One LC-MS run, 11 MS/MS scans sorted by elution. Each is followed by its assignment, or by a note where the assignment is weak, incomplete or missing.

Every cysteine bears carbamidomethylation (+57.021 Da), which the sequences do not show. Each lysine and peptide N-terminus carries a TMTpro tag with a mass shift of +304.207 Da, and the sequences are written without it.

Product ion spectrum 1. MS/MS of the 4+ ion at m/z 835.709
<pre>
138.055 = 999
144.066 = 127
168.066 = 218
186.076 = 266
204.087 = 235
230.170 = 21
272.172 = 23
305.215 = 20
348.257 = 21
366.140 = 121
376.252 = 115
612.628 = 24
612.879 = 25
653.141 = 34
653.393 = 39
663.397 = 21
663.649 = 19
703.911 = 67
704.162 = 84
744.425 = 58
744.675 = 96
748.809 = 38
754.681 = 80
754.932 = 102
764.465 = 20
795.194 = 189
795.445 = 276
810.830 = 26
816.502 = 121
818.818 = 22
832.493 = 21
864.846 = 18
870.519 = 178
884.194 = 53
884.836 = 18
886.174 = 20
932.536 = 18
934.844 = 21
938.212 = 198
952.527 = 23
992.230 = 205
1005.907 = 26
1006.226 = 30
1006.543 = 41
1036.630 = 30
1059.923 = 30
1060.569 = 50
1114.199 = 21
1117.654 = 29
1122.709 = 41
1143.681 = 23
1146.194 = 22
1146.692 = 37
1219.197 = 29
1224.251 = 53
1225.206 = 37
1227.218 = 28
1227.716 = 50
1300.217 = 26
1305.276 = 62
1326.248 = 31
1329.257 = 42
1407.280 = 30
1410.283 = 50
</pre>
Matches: unidentified
Observed mass: 3338.807 Da

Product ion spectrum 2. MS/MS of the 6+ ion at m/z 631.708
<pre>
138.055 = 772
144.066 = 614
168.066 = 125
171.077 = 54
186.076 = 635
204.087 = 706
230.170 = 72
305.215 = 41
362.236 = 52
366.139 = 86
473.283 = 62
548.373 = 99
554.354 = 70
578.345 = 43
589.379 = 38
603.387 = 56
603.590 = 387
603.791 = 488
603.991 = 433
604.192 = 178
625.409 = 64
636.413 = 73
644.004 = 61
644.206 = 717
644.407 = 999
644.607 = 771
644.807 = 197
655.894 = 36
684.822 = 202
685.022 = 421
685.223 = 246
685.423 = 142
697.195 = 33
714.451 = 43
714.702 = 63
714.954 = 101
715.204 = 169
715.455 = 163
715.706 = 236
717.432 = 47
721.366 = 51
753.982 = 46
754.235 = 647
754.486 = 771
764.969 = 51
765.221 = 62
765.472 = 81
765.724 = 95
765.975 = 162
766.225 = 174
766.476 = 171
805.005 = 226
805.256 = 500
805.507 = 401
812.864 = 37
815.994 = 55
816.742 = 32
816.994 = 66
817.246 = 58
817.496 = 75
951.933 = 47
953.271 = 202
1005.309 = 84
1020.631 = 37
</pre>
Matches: unknown
Observed mass: 3784.204 Da

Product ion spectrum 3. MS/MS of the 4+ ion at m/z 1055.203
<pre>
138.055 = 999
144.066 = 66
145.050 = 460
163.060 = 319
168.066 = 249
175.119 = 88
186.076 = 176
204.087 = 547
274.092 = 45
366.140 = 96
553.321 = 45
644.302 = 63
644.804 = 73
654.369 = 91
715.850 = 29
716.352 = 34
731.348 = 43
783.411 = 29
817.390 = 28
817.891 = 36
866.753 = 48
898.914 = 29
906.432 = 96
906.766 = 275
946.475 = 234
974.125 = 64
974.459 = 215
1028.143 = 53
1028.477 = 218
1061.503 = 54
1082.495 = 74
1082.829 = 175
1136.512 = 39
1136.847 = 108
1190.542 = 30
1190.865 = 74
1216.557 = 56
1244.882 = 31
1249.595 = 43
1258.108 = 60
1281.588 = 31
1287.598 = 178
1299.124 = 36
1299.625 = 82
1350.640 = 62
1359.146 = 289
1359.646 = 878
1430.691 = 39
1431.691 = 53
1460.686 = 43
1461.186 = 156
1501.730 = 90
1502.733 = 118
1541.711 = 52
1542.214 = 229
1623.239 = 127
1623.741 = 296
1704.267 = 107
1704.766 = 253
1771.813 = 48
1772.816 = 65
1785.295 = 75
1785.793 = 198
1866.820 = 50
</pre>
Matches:
1) YRCN[Glycan:HexNAc2Hex8]DTIPEDYETHQLR picked at isotope +1 - 0.90
PTMs: an N-glycan of composition HexNAc2Hex8 on N4
Explained intensity: 64%
Protein match: Cartilage oligomeric matrix protein (COMP, P49747)
Observed mass: 4216.783 Da (M+1 peak)
Stretches of unproven order: Y1-D5, T6-I7, H14-L16
Fragment annotation: ox HexNAc fragment at 138.055, ox HexNAc fragment at 144.066, ox HexNAc-2H2O at 168.066, y1 at 175.119, ox HexNAc-H2O at 186.076, ox HexNAc at 204.087, ox HexHexNAc at 366.140, y4 at 553.321, y10++ at 644.302, y10++ iso1 at 644.804, y5 at 654.369, y6 at 783.411, Y1+++ at 906.432, Y1+++ iso1 at 906.766, y7 at 946.475, Y2+++ at 974.125, Y2+++ iso1 at 974.459, Y3+++ at 1028.143, Y3+++ iso1 at 1028.477, y8 at 1061.503, y9 at 1190.542, y10 at 1287.598, Y1++ at 1359.146, Y1++ iso1 at 1359.646, Y2++ at 1460.686, Y2++ iso1 at 1461.186, y12 at 1501.730, y12 iso1 at 1502.733, Y3++ at 1541.711, Y3++ iso1 at 1542.214

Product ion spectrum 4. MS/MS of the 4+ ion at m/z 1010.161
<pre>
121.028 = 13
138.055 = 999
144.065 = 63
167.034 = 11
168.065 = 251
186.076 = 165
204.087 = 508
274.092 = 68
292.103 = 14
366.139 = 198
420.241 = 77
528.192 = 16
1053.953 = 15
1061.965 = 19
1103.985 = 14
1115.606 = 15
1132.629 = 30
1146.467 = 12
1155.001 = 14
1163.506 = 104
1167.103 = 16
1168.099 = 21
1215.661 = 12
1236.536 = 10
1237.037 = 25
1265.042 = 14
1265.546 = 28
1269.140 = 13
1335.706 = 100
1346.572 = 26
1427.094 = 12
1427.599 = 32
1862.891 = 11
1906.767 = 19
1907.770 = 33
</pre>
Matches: no peptide assigned
Observed mass: 4036.615 Da

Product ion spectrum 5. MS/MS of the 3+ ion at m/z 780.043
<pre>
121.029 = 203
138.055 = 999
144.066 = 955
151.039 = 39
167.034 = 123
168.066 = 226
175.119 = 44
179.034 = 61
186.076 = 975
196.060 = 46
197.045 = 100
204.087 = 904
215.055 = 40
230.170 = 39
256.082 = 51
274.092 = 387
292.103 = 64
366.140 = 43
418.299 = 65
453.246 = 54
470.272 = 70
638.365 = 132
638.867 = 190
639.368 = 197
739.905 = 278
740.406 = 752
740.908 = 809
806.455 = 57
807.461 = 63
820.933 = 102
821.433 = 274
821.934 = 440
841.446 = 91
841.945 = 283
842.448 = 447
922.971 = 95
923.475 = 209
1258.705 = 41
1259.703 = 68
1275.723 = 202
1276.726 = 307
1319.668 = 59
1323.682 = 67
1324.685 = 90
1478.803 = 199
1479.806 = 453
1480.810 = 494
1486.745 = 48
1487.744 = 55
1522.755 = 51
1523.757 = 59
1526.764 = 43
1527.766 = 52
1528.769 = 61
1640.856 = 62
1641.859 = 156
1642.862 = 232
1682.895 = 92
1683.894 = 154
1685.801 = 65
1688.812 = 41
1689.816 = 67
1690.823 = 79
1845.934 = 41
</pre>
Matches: not identified
Observed mass: 2337.107 Da

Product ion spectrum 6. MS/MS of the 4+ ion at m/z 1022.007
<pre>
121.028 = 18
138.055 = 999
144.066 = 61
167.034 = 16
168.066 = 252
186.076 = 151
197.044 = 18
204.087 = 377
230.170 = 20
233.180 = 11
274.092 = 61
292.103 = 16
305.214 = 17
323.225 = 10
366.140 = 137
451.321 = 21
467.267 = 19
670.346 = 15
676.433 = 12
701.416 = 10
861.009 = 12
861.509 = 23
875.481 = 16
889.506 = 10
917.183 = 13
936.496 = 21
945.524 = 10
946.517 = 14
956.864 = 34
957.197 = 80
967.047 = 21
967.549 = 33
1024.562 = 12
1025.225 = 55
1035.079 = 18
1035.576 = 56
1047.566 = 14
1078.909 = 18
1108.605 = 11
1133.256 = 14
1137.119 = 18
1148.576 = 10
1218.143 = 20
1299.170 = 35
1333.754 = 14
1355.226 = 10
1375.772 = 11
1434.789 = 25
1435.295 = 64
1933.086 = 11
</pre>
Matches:
1) NNSIPDKQITASSSYK plus an N-glycan near 1420 Da; its composition is open - 0.90
Observed mass: 4083.999 Da
Fragment annotation: ox HexNAc fragment at 138.055, ox HexNAc fragment at 144.066, ox HexNAc-2H2O at 168.066, ox HexNAc-H2O at 186.076, ox HexNAc at 204.087, tag ion at 305.214, ox HexHexNAc at 366.140, y1 at 451.321, y3 at 701.416, y10++ at 861.009, y10++ iso1 at 861.509, y5 at 875.481, y6 at 946.517, Y1+++ at 956.864, Y1+++ iso1 at 957.197, y12++ at 967.047, y12++ iso1 at 967.549, Y2+++ at 1024.562, y7 at 1047.566, Y1++ at 1434.789, Y1++ iso1 at 1435.295, y12 at 1933.086

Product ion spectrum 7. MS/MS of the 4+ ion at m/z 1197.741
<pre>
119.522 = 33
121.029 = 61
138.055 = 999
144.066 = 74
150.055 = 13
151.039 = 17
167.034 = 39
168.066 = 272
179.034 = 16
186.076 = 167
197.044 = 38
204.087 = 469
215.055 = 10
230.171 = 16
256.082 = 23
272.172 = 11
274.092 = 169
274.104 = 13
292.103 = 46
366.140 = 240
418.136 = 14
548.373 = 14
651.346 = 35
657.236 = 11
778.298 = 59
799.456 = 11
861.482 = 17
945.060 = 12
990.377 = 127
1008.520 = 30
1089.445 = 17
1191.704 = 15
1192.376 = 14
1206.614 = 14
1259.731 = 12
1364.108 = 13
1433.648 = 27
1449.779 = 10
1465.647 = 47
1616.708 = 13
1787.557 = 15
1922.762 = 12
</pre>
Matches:
1) VSCPIM[Oxidation]PCSNATVPDGECCPR with an N-glycan of about 2061 Da, composition not settled - 0.90
Observed mass: 4786.935 Da
Fragment annotation: ox HexNAc fragment at 138.055, ox HexNAc fragment at 144.066, ox HexNAc-2H2O at 168.066, ox HexNAc-H2O at 186.076, ox HexNAc at 204.087, y2 at 272.172, ox HexHexNAc at 366.140, b3 at 651.346, y6 at 778.298, b5 at 861.482, y8 at 990.377, b6 at 1008.520, y9 at 1089.445, Y0++ at 1364.108, Y1++ at 1465.647

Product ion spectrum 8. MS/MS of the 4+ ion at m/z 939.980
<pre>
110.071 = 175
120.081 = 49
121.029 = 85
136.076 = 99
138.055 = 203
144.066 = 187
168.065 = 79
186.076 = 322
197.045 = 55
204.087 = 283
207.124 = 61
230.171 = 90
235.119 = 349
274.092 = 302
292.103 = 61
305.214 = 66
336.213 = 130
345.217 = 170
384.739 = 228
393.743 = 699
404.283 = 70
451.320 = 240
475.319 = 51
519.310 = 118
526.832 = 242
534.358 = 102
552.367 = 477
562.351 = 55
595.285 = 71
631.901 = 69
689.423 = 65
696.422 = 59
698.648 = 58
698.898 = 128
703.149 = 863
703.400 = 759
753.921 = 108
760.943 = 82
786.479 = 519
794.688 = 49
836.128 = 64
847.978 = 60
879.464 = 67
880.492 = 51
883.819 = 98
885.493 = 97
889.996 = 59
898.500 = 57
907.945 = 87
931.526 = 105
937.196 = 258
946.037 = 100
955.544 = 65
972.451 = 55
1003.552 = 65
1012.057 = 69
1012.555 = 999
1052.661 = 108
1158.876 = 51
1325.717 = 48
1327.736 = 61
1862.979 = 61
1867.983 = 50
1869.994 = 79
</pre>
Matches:
1) VDTKPLEESSTLDPHTK with O-linked sugar of composition HexNAc1Hex1NeuAc2 (+947.323 Da); the site is not settled - 0.90
Observed mass: 3755.891 Da
Fragment annotation: immonium H at 110.071, ox HexNAc fragment at 138.055, ox HexNAc fragment at 144.066, ox HexNAc-2H2O at 168.065, ox HexNAc-H2O at 186.076, ox HexNAc at 204.087, int PH-CO at 207.124, int PH at 235.119, ox NeuAc-H2O at 274.092, ox NeuAc at 292.103, tag ion at 305.214, y3-H2O++ at 336.213, y3++ at 345.217, y4-H2O++ at 384.739, y4++ at 393.743, b1 at 404.283, y1 at 451.320, b2 at 519.310, b4++ at 526.832, y2-H2O at 534.358, y2 at 552.367, b6++ at 631.901, y3 at 689.423, b7++ at 696.422, Y0++++ at 703.149, Y0++++ iso1 at 703.400, Y1++++ at 753.921, b8++ at 760.943, y4 at 786.479, b10++ at 847.978, y13++ at 879.464, b11++ at 898.500, Y0+++ at 937.196, b12-H2O++ at 946.037, b13-H2O++ at 1003.552, b13++ at 1012.555, b4 at 1052.661

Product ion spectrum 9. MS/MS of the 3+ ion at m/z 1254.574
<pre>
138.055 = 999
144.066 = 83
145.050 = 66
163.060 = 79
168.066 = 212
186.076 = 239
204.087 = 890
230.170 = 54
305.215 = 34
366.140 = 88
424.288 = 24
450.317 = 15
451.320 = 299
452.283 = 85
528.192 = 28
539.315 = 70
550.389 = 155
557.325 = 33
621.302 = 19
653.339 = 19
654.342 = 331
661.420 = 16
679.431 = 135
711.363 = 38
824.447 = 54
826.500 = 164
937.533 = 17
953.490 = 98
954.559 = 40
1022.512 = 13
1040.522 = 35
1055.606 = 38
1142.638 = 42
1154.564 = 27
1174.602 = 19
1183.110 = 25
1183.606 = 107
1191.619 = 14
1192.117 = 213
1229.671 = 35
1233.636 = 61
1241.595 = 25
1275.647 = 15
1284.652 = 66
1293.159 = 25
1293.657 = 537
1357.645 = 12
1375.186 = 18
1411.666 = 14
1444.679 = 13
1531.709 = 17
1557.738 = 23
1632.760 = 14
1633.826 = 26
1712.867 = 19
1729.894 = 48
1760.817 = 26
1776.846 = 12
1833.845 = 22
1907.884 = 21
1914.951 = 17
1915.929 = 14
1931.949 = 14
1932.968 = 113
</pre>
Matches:
1) FSDGLESN[Glycan:HexNAc2Hex6]SSTQFEVK - 0.90
PTMs: an N-glycan of composition HexNAc2Hex6 on N8
Explained intensity: 85%
Observed mass: 3760.700 Da
Stretches of unproven order: none
Fragment annotation: ox HexNAc fragment at 138.055, ox HexNAc fragment at 144.066, ox HexNAc-2H2O at 168.066, ox HexNAc-H2O at 186.076, ox HexNAc at 204.087, tag ion at 305.215, ox HexHexNAc at 366.140, a1 at 424.288, y1 at 451.320, b1 at 452.283, ox Hex2HexNAc at 528.192, b2 at 539.315, y2 at 550.389, b3 at 654.342, y3-H2O at 661.420, y3 at 679.431, b4 at 711.363, b5 at 824.447, y4 at 826.500, y5-NH3 at 937.533, b6 at 953.490, y5 at 954.559, b7-H2O at 1022.512, b7 at 1040.522, y6 at 1055.606, y7 at 1142.638, b8 at 1154.564, Y0++ at 1192.117, y8 at 1229.671, b9 at 1241.595, Y1++ at 1293.657, b11-H2O at 1411.666, b12 at 1557.738, y13-NH3 at 1712.867, y13 at 1729.894, b14 at 1833.845, y15 at 1931.949

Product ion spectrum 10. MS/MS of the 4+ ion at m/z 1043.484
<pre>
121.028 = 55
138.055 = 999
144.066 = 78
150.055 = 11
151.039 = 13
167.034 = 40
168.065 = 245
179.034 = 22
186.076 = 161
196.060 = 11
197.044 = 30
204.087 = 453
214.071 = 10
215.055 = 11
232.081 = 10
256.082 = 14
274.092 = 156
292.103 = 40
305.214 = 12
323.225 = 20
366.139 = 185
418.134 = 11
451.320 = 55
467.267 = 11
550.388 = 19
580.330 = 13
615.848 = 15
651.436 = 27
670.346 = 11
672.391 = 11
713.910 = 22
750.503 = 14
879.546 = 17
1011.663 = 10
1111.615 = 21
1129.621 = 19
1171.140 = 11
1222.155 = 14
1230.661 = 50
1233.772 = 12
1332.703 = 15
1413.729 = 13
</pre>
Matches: unknown
Observed mass: 4169.907 Da

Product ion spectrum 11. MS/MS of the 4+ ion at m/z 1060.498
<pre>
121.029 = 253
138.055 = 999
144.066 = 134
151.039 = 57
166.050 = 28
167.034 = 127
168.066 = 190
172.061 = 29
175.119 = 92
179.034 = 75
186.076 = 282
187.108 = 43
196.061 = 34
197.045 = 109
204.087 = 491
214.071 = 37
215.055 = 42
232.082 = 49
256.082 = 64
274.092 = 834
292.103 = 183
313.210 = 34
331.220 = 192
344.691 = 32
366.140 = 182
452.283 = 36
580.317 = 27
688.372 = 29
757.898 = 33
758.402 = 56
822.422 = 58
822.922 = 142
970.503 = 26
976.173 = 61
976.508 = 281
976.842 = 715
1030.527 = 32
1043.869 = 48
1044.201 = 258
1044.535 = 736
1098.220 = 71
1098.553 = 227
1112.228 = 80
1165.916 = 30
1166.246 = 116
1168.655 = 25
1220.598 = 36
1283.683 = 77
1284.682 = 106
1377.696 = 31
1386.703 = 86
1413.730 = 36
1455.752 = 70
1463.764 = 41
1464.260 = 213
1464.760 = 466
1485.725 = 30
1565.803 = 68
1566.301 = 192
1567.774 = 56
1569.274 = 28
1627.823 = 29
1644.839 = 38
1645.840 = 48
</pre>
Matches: no reliable match
Observed mass: 4237.963 Da

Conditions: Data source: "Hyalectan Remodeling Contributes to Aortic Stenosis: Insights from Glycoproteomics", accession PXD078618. The biological material was derived from Homo sapiens. Recorded for this sample: material: aortic valve leaflet; extract: guanidine HCl extract, glycopeptide enriched (HILIC-Z); multiplexed groups: control valve, noncalcified and calcified regions of diseased valve, pooled reference. Enzyme used for proteolysis: trypsin. Peptides were fragmented with HCD and the spectra were recorded on Orbitrap Ascend.